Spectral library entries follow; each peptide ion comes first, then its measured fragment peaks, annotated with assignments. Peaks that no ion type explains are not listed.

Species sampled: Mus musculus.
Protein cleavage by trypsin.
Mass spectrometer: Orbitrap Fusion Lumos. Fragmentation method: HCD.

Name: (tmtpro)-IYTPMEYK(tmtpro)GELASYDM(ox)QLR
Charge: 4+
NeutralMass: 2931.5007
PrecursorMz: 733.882
moz: [102.055, 136.076, 159.076, 175.119, 187.071, 201.106, 229.101, 247.108, 265.119, 288.204, 300.156, 305.215, 330.148, 358.143, 390.303, 416.263, 418.299, 421.197, 490.333, 499.299, 553.366, 563.298, 581.363, 596.374, 614.327, 619.373, 653.394, 654.413, 664.401, 678.324, 682.411, 707.409, 725.417, 777.391, 782.438, 817.960, 833.957, 841.388, 846.476, 856.457, 864.422, 865.960, 910.409, 910.502, 910.993, 915.493, 928.420, 935.461, 947.490, 953.515, 999.459, 1039.549, 1048.543, 1112.543, 1234.607, 1298.609]
relInt: [0.06, 0.36, 0.03, 0.13, 0.04, 0.11, 0.11, 0.03, 0.03, 0.03, 0.04, 0.30, 0.03, 0.22, 0.08, 0.04, 0.37, 0.03, 0.05, 0.19, 0.03, 0.13, 0.42, 0.12, 0.11, 0.12, 0.07, 0.05, 0.36, 0.16, 1.00, 0.03, 0.12, 0.11, 0.12, 0.14, 0.05, 0.10, 0.06, 0.04, 0.26, 0.05, 0.03, 0.18, 0.24, 0.06, 0.25, 0.34, 0.03, 0.04, 0.25, 0.25, 0.17, 0.12, 0.13, 0.07]
ann: ["Imm-E", "Imm-Y", "internal-AS", "y1", "internal-GE", "internal-PM-CO", "internal-PM", "internal-YT-H2O", "internal-YT", "y2", "internal-GEL", "intact tag", "internal-TPM", "internal-PME", "a1", "y3", "b1", "y6(2+)", "internal-K(tmtpro)G", "y4-CH4SO", "a2", "y4", "b2", "internal-YK(tmtpro)", "y5-CH4SO", "internal-K(tmtpro)GE", "internal-YK(tmtpro)G", "a3", "b3-H2O", "y5", "b3", "internal-EYK(tmtpro)-H2O", "internal-EYK(tmtpro)", "y6-CH4SO", "internal-EYK(tmtpro)G", "b8(2+)", "y12-CH4SO(2+)", "y6", "b9(2+)", "internal-MEYK(tmtpro)", "y7-CH4SO", "y12(2+)", "y7-H2O", "b5", "b10(2+)", "y13-CH4SO(2+)", "y7", "y8-CH4SO", "y13(2+)", "internal-PMEYK(tmtpro)", "y8", "b6", "y9-CH4SO", "y9", "y11-CH4SO", "y11"]
Confidence: 0.99

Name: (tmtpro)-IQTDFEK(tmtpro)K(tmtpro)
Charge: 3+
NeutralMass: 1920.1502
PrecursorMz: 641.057
moz: [101.071, 305.215, 390.303, 418.299, 451.321, 546.358, 580.372, 647.407, 688.405, 735.927, 743.927, 752.438, 762.434, 1038.544, 1159.734]
relInt: [0.06, 0.28, 0.13, 0.29, 1.00, 0.12, 0.28, 0.12, 0.07, 0.08, 0.07, 0.15, 0.19, 0.10, 0.05]
ann: ["Imm-Q", "intact tag", "a1", "b1", "y1", "b2", "y4(2+)", "b3", "y6(2+)", "b7(2+)", "y7-NH3(2+)", "y7(2+)", "b4", "b6", "y4"]
Confidence: 0.99

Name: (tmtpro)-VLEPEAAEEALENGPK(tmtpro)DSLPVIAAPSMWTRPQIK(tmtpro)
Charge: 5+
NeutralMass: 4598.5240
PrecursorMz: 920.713
moz: [169.133, 185.127, 197.129, 201.087, 227.103, 259.092, 298.139, 310.213, 330.130, 381.250, 401.167, 404.283, 451.320, 516.625, 517.367, 587.380, 646.410, 702.414, 774.438, 789.515, 809.961, 845.472, 872.505, 902.015, 943.542, 948.553, 951.550, 967.554, 1000.077, 1014.581, 1143.616, 1272.672, 1547.867, 1618.898]
relInt: [0.26, 0.06, 0.31, 0.16, 0.09, 0.17, 0.10, 0.12, 0.14, 0.18, 0.09, 0.19, 0.16, 0.12, 0.13, 0.09, 1.00, 0.08, 0.98, 0.14, 0.33, 0.32, 0.24, 0.29, 0.30, 0.12, 0.17, 0.13, 0.45, 0.25, 0.13, 0.14, 0.14, 0.12]
ann: ["internal-PV-CO", "internal-AL", "internal-PV", "internal-EA", "internal-EP", "internal-EE", "internal-PEA", "internal-LPV", "internal-AEE", "internal-PVIA", "internal-EAAE", "b1", "y1", "y10(3+)", "b2", "internal-GPK(tmtpro)", "b3", "internal-GPK(tmtpro)D", "y10(2+)", "y4", "y11(2+)", "y12(2+)", "b5", "y13(2+)", "b6", "y20(3+)", "y14(2+)", "y21(3+)", "y15(2+)", "b7", "b8", "b9", "y10", "y11"]
Confidence: 0.99